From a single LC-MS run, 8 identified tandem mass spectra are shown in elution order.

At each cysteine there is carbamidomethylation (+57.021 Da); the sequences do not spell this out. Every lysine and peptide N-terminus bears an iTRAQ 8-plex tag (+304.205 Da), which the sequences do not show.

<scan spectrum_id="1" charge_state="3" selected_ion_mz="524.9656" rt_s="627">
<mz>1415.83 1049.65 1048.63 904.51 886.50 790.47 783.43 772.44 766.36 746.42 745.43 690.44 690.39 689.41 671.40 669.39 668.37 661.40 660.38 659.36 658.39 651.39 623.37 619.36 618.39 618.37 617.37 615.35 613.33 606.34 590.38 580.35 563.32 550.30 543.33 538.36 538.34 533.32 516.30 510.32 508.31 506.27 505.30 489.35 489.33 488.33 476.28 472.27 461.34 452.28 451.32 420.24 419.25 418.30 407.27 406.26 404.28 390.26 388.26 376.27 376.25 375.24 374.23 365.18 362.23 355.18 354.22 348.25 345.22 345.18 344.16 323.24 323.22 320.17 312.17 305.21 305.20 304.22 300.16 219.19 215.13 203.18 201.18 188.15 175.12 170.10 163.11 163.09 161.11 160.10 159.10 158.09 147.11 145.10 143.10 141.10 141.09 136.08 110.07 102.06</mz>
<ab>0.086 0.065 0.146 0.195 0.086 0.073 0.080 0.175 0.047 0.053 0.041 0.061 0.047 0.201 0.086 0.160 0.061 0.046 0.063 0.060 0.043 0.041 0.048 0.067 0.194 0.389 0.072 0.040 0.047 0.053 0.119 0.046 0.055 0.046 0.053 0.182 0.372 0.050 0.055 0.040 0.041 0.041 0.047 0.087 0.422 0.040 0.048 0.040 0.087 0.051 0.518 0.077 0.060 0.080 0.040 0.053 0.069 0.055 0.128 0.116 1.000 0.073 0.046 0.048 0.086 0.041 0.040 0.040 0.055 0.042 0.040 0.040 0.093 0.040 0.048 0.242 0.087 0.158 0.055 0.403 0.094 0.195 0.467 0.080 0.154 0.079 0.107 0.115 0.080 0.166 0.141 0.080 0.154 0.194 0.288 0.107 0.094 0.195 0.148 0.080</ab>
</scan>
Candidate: ALEATNMSK
P(correct): 99%
Assigned peaks:
imm. E	102.06
b1+	376.25
y1+	451.32
a2+	461.34
b2+	489.33
y2+	538.34
a3+	590.38
b3+	618.37
y3-H2O+	651.39
y3+	669.39
b4-H2O+	671.40
b4+	689.41
b5-H2O+	772.44
y4+	783.43
b5+	790.47
b6-H2O+	886.50
b6+	904.51

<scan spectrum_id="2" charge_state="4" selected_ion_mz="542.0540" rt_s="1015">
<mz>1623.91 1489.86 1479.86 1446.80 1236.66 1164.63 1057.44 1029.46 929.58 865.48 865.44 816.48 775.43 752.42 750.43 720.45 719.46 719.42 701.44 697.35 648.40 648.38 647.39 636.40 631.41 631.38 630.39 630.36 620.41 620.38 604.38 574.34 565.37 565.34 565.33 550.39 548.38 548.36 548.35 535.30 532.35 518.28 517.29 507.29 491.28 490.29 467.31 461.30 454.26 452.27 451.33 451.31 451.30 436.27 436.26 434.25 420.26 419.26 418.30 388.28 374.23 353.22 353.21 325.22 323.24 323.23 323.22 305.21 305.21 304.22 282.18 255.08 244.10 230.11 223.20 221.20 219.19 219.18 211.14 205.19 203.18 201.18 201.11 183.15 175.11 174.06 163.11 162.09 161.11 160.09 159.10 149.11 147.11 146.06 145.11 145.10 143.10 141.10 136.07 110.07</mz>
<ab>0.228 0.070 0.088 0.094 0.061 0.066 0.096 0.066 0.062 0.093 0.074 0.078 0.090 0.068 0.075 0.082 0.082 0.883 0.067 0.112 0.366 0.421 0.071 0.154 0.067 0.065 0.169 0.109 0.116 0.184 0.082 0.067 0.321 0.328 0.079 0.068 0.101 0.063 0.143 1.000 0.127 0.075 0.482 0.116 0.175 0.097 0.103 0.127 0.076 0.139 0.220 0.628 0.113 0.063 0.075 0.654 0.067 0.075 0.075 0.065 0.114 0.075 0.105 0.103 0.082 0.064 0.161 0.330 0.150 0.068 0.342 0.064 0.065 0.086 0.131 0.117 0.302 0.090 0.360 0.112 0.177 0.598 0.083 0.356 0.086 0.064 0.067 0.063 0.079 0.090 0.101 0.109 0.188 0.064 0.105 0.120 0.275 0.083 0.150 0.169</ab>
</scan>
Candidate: ETLAPLAATQDNANK
P(correct): 99%
Assigned peaks:
b1+	434.25
y1+	451.31
b2-H2O+	517.29
b2+	535.30
y2+	565.37
a3+	620.38
b3-H2O+	630.39
y3+	636.40
b3+	648.40
b4+	719.42
y4+	750.43
b5+	816.48
y5+	865.48
y9+	1236.66
y11+	1446.80

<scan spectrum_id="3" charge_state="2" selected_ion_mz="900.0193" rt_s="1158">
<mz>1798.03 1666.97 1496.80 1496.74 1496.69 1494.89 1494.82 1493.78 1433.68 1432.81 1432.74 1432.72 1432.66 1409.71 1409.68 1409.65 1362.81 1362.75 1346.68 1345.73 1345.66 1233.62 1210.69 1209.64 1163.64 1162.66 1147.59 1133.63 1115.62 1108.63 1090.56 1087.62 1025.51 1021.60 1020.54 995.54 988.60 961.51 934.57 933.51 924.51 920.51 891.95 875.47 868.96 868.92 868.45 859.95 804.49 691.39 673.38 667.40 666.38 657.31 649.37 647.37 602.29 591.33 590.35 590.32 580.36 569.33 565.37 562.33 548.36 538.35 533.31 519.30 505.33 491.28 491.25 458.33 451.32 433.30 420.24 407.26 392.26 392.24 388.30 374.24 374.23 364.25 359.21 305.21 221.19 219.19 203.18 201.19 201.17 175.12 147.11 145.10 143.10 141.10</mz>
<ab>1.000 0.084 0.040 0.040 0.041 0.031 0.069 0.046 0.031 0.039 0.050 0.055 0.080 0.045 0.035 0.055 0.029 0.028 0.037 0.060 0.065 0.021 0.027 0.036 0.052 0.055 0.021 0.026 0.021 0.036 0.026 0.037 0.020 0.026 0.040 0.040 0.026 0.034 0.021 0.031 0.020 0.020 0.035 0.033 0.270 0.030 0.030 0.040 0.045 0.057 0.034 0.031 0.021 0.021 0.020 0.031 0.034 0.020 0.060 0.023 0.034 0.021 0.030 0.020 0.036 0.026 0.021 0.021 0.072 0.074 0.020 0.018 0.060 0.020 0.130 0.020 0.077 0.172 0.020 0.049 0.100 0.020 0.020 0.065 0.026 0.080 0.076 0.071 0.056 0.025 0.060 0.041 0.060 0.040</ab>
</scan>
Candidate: DAVTIESLQSK
P(correct): 99%
Assigned peaks:
tag ion	305.21
a1+	392.24
b1+	420.24
y1+	451.32
b2+	491.28
y2+	538.35
b3+	590.35
b4-H2O+	673.38
b4+	691.39
b5+	804.49
b6+	933.51
b7+	1020.54
b8-H2O+	1115.62
b8+	1133.63

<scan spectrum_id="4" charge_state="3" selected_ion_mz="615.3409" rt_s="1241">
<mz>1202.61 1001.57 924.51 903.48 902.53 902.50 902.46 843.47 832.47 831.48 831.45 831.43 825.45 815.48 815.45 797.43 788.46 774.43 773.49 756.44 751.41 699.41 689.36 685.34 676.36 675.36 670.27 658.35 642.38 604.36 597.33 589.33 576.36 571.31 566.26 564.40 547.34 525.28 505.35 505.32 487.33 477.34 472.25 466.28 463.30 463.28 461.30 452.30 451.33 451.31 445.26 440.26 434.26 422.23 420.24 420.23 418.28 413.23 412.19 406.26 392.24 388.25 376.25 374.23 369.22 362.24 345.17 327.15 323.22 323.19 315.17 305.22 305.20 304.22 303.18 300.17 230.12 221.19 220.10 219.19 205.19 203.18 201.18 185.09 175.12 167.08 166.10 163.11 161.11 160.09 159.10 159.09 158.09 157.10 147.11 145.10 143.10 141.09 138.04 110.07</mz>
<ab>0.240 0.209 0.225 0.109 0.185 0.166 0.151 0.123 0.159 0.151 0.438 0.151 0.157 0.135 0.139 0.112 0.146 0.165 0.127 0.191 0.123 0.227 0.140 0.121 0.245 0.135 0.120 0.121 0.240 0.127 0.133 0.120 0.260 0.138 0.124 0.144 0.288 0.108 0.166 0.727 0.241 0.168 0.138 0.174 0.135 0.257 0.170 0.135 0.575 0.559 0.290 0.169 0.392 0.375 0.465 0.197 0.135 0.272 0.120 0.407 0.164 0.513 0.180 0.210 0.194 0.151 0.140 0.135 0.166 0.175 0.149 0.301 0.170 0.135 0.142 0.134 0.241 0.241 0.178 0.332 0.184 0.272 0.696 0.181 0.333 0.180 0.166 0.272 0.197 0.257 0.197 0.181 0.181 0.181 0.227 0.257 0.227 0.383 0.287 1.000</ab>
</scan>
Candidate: TVHGGSVAGVSNLWR
P(correct): 99%
Assigned peaks:
imm. H	110.07
imm. W	159.09
y1+	175.12
tag ion	305.22
int. SNL	315.17
b1+	406.26
b6-H2O++	413.23
b6++	422.23
a2+	477.34
b2-H2O+	487.33
b2+	505.32
b3+	642.38
y5+	675.36
b4+	699.41
b5+	756.44
y6+	774.43
b6-H2O+	825.45
y7+	831.45
b6+	843.47
y8+	902.50
b7-H2O+	924.51
y12+	1202.61

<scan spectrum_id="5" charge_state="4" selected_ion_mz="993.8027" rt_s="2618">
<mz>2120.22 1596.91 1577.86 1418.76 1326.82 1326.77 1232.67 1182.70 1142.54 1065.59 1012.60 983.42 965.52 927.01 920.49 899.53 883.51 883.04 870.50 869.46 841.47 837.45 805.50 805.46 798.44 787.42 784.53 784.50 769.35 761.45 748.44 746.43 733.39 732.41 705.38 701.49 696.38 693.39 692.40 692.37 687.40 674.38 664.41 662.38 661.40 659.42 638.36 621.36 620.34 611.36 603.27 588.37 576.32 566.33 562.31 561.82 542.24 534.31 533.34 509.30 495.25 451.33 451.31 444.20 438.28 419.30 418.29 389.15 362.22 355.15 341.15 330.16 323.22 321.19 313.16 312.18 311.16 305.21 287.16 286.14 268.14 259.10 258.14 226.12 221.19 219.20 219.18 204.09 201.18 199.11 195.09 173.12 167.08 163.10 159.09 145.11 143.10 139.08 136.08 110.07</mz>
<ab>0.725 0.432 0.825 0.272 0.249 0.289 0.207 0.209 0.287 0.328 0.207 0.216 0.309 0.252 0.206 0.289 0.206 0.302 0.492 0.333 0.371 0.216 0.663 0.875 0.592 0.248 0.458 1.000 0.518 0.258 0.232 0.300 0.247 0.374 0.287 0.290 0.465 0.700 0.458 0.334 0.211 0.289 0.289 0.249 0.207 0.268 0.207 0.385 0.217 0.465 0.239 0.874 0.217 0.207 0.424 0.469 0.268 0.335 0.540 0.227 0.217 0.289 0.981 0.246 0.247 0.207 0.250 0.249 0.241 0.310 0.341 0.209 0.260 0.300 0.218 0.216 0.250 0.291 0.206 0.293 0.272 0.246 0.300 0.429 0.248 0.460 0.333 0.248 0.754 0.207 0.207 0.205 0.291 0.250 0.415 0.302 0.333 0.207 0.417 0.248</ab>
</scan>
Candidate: IDQAHPVGVTSVSWAPSTAPGALVGSGLLDPVHK
P(correct): 99%
Assigned peaks:
imm. H	110.07
imm. W	159.09
int. APG	226.12
b1+	418.29
b8++	561.82
y2+	588.37
b9++	611.36
b11-H2O++	696.38
b11++	705.38
b4+	732.41
y12-NH3++	761.45
y4+	784.50
b13++	798.44
y13++	805.50
b5+	869.46
y5+	899.53
b15++	927.01
y6+	1012.60
b7+	1065.59
y8+	1182.70
y22++	1232.67
y10+	1326.77
b13-H2O+	1577.86
y19+	2120.22

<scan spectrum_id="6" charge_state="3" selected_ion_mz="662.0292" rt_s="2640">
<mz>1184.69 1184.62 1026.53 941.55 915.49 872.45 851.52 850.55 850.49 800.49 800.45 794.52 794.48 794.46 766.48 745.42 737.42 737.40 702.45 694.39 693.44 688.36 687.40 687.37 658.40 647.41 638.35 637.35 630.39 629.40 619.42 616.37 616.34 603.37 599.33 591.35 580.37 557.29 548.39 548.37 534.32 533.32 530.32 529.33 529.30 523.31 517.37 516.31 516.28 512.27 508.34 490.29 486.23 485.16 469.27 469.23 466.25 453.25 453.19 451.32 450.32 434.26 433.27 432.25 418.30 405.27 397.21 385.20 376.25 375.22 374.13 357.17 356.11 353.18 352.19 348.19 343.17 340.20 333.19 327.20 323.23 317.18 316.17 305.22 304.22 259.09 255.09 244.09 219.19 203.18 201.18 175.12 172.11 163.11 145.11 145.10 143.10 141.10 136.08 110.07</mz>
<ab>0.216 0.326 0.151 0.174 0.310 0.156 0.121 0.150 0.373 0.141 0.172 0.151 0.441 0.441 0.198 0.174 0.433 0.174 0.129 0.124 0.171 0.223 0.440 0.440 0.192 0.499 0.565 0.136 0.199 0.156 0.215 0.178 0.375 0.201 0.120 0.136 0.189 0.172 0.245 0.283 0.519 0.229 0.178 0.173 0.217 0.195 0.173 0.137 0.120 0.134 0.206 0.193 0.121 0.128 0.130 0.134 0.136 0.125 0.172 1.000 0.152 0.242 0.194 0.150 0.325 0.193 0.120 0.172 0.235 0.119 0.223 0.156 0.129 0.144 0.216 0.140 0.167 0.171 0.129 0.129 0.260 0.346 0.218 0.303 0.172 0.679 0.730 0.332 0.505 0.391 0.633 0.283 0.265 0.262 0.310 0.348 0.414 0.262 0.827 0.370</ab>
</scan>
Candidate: QTLFFQDLASPVSAR
P(correct): 99%
Assigned peaks:
y1+	175.12
y3-NH3+	316.17
y3+	333.19
y4+	432.25
b1+	433.27
y5-NH3+	512.27
b2-H2O+	516.31
b2+	534.32
y6+	616.34
b3-H2O+	629.40
b3+	647.41
y7+	687.37
a4+	766.48
b4+	794.48
y8+	800.45
y9+	915.49
b5+	941.55
y10-NH3+	1026.53
b7+	1184.62

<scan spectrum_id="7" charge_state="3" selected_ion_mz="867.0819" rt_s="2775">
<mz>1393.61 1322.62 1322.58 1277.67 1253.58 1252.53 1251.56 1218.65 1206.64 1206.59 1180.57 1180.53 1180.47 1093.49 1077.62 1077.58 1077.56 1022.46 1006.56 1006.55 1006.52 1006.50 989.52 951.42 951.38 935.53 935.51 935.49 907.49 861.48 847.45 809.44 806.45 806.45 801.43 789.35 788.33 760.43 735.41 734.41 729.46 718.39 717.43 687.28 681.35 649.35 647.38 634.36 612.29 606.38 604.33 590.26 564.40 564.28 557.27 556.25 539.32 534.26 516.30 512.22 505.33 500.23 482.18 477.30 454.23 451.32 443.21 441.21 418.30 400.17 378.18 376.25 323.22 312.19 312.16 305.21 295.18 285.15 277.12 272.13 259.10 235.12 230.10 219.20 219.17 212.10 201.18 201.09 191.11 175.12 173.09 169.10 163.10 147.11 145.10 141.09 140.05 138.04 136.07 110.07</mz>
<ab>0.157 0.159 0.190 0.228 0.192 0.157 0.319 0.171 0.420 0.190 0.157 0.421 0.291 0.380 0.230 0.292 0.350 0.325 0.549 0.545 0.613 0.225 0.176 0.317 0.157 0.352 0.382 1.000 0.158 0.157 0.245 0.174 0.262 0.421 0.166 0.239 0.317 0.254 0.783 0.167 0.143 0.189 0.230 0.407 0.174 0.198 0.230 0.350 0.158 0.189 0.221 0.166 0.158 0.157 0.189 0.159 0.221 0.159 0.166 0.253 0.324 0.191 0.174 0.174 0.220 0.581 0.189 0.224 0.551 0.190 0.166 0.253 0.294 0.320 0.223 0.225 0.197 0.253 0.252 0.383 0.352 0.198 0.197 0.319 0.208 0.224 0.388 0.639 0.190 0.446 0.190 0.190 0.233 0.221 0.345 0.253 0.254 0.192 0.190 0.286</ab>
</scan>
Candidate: LSETAEAAEAAASAAYTMDEHR
P(correct): 99%
Assigned peaks:
imm. H	110.07
imm. Y	136.07
y1+	175.12
tag ion	305.21
b1+	418.30
y3+	441.21
b2+	505.33
y4+	556.25
a3+	606.38
b3+	634.36
y5+	687.28
b4+	735.41
y6+	788.33
b5+	806.45
b6+	935.49
b7+	1006.55
b8+	1077.58
y9+	1093.49
y10+	1180.53
b9+	1206.64
y11+	1251.56
b10+	1277.67
y12+	1322.58
y13+	1393.61

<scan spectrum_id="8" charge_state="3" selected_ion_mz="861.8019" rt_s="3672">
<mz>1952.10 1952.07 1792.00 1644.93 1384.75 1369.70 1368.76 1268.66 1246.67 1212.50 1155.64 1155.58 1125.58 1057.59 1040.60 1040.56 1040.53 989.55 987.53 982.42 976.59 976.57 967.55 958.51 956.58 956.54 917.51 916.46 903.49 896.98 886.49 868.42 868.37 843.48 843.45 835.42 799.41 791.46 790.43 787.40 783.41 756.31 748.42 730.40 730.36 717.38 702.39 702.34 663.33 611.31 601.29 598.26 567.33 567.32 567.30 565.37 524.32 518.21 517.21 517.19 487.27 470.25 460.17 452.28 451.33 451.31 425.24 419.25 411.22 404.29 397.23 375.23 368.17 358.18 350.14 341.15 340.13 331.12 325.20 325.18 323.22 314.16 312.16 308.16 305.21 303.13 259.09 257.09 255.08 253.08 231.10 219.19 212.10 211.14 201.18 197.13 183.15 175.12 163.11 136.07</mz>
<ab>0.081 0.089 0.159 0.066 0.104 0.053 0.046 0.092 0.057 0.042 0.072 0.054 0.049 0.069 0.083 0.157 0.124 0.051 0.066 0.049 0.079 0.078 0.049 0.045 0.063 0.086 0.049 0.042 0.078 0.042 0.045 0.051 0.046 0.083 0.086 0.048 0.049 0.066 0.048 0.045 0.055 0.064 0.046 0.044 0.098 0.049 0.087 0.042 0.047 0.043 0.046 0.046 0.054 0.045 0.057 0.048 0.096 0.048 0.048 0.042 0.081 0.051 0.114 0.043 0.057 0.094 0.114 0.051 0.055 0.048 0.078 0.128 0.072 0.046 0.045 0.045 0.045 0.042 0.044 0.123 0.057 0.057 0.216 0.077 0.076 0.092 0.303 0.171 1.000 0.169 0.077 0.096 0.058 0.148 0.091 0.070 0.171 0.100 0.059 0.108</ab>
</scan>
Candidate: FDYILTQQALVAVDSGAPTNR
P(correct): 90%
Assigned peaks:
y1+	175.12
tag ion	305.21
b1+	452.28
y4+	487.27
b2+	567.30
a3+	702.39
b3+	730.36
b4+	843.45
y9+	916.46
b5+	956.54
b6+	1057.59
b9+	1384.75
b15-NH3+	1952.07

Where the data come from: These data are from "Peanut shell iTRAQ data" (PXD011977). Taxon: Arachis hypogaea. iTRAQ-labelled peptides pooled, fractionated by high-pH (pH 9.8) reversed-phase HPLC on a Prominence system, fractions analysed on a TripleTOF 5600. Conditions of this sample: run type: fraction series; material: shell; extract: high-pH reversed-phase peptide fraction; itraq channels: mixed treatment conditions. Proteins were digested with trypsin. The instrument was TripleTOF 5600.